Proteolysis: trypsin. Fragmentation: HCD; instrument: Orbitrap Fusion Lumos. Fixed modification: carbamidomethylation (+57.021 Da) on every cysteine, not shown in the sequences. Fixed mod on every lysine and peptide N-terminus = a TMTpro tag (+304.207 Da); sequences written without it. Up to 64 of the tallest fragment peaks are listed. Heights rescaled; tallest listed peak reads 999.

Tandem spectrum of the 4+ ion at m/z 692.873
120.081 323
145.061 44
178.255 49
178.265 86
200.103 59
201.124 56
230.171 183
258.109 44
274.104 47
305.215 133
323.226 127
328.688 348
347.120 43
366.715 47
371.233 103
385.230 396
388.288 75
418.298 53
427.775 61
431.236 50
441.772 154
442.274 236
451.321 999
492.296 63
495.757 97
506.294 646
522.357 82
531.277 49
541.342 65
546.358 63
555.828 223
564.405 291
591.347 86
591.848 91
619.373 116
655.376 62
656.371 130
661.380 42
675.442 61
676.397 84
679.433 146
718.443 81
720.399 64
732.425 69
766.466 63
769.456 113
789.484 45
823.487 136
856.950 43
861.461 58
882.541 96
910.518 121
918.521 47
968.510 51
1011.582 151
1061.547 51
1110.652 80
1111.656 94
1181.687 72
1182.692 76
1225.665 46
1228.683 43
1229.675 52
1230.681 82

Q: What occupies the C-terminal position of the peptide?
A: K, lysine.

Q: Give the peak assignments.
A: [(451.321, "y1+ +K"), (564.405, "y2+ +L"), (679.433, "y3+ +D"), (766.466, "y4+ +S"), (823.487, "y5+ +G"), (910.518, "y6+ +S"), (442.274, "b1+ +H"), (541.342, "b2+ +V"), (656.371, "b3+ +D"), (328.688, "b3++"), (769.456, "b4+ +L"), (385.230, "b4++"), (882.541, "b5+ +L"), (441.772, "b5++"), (1011.582, "b6+ +E"), (506.294, "b6++"), (1110.652, "b7+ +V"), (555.828, "b7++"), (1181.687, "b8+ +A"), (591.347, "b8++"), (655.376, "b9++ +Q"), (145.061, "int. SG"), (200.103, "int. AQ"), (258.109, "int. QE"), (274.104, "int. TDG"), (347.120, "int. SGSD"), (120.081, "imm. F"), (305.215, "whole tag"), (591.848, "b8++ iso1"), (1111.656, "b7+ iso1"), (1182.692, "b8+ iso1")]

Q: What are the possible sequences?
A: HVDLLEVAQETDGFSGSDLK
Confidence in the match: firm

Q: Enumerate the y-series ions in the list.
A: y1, y2, y3, y4, y5 and y6.

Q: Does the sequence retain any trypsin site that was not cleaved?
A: No, none.

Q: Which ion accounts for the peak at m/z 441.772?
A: The peak at m/z 441.772 comes from b5++, that is, the first 5 residues (HVDLL), charge 2+.

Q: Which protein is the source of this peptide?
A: Outer mitochondrial transmembrane helix translocase (Atad1, Q9D5T0), residues 281 to 300.